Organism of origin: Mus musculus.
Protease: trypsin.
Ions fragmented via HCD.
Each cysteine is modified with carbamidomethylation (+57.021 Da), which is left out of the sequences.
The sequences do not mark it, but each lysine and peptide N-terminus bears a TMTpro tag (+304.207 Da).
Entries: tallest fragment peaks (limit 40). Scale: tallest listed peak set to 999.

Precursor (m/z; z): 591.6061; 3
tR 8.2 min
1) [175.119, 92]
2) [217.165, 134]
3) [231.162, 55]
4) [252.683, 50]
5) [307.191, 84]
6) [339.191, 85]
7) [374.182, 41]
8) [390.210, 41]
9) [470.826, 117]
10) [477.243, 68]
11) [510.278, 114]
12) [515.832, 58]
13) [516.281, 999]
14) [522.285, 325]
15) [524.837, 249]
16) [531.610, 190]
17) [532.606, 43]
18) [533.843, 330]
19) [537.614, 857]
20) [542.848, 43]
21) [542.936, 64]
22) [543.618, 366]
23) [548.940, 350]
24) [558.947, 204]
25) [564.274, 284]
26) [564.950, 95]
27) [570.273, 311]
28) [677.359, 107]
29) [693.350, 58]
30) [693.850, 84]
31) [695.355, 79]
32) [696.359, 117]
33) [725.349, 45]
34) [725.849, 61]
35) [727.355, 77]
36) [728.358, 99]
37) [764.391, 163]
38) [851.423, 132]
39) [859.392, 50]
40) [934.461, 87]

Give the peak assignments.
175.119 = y1 | 231.162 = b1++ | 339.191 = b3-H3PO4++ | 374.182 = y8-NH3++ | 390.210 = y4 | 477.243 = y5 | 558.947 = precursor-H3PO4+++ | 564.274 = y6 | 570.273 = precursor-CH4SO+++ | 677.359 = y7 | 764.391 = y8 | 851.423 = y9 | 934.461 = y10-CH4SO

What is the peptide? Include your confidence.
RM[Oxidation]S[Phospho]M[Oxidation]SSISSGSAR
Certainty: good, 90%
Also possible: RM[Oxidation]SM[Oxidation]S[Phospho]SISSGSAR - speculative, 10%
The peaks do not settle the modification site.

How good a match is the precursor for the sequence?
Taking 591.6046 as the calculated m/z, the error equals +2.6 ppm.

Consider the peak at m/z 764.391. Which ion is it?
You are looking at y8 at m/z 764.391, which corresponds to the last 8 residues (SISSGSAR), charge 1+.